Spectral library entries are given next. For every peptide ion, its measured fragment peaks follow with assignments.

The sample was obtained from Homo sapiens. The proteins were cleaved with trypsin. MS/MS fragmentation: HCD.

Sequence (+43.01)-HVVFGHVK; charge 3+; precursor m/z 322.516
[120.081,100] "imm F";[122.071,3];[129.102,26] "y1-H2O";[130.086,25] "y1-NH3";[136.050,6];
[138.066,6];[147.113,38] "y1";[150.066,3];[153.077,39] "a1";[154.608,15];
[164.046,12];[164.118,10];[166.061,2];[167.093,17];[167.598,59];
[171.149,29];[175.119,9];[176.111,8];[177.102,2];[178.061,14];
[181.072,48] "b1";[190.098,2];[192.113,5];[192.124,35] "y3++";[195.088,97];
[199.144,8];[203.116,2];[209.103,3];[209.140,86];[219.149,6];
[220.635,13] "y4++";[222.656,3];[227.150,2];[228.171,6] "y2-H2O";[229.155,2] "y2-NH3";
[235.119,58];[237.135,89];[246.181,49] "y2";[252.146,5] "a2";[254.162,2];
[255.145,7];[256.166,2];[262.130,2] "b2-H2O";[263.114,30];[266.161,4];
[270.168,2];[276.145,4];[278.664,2];[280.141,59] "b2";[288.204,2];
[294.156,56] "internal GHV";[294.169,9] "y5++";[298.167,3];[300.185,14];[305.161,3];
[308.180,33];[308.208,2];[312.167,5];[314.162,4];[316.840,11] "prec-NH3+++";
[318.193,56];[324.145,8];[325.182,13];[334.188,92];[336.203,51];
[338.172,8];[339.180,8];[342.156,72] "internal FGH";[343.703,2] "y6++";[351.215,4] "a3";
[362.182,33];[365.230,3] "y3-H2O";[366.213,2] "y3-NH3";[370.150,2];[379.209,18] "b3";
[383.240,28] "y3";[393.224,2];[397.719,4];[405.224,12];[413.230,19];
[422.251,4] "y4-H2O";[423.236,7] "y4-NH3";[440.261,74] "y4";[441.224,35] "internal VFGH";[453.293,2];
[459.235,5];[483.273,3] "prec++";[509.252,6];[512.297,9];[522.281,2];
[540.293,19];[558.304,2];[566.273,5];[569.318,4];[570.305,2] "y5-NH3";
[587.330,58] "y5";[597.315,2];[677.354,2];[686.398,16] "y6";[738.462,2]
Est. probability: 99%